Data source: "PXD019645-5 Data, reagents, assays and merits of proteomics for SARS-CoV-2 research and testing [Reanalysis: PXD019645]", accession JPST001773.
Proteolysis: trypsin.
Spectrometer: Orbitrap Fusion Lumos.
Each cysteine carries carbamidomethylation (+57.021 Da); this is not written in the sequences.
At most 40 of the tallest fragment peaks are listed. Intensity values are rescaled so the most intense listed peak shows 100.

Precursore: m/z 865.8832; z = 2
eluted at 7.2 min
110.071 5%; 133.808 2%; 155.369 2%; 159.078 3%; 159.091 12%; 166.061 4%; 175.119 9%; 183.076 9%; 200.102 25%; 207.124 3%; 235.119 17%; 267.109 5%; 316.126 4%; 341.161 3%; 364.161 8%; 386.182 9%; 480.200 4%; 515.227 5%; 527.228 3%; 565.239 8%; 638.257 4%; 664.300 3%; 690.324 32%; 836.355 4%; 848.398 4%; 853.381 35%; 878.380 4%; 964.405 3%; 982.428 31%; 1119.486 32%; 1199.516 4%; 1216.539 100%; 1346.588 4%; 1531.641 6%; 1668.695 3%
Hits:
1) AQWEPHEYPASMER 99%
PTMs: none | Intensity explained: 88% | Observed mass: 1729.752 Da
Fragment ions:
110.071 5% <Imm-H>; 133.808 2% <unassigned>; 155.369 2% <unassigned>; 159.078 3% <unassigned>; 159.091 12% <Imm-W>; 166.061 4% <unassigned>; 175.119 9% <y1+>; 183.076 9% <b2-NH3+>; 200.102 25% <b2+>; 207.124 3% <internal-PH-CO>; 235.119 17% <internal-PH>; 267.109 5% <internal-HE>; 316.126 4% <internal-WE>; 341.161 3% <unassigned>; 364.161 8% <internal-EPH>; 386.182 9% <b3+>; 480.200 4% <unassigned>; 515.227 5% <b4+>; 527.228 3% <unassigned>; 565.239 8% <unassigned>; 638.257 4% <unassigned>; 664.300 3% <unassigned>; 690.324 32% <y6+>; 836.355 4% <y7-NH3+>; 848.398 4% <unassigned>; 853.381 35% <y7+>; 878.380 4% <b7+>; 964.405 3% <y8-H2O+>; 982.428 31% <y8+>; 1119.486 32% <y9+>; 1199.516 4% <y10-NH3+>; 1216.539 100% <y10+>; 1346.588 4% <unassigned>; 1531.641 6% <y12+>; 1668.695 3% <unassigned>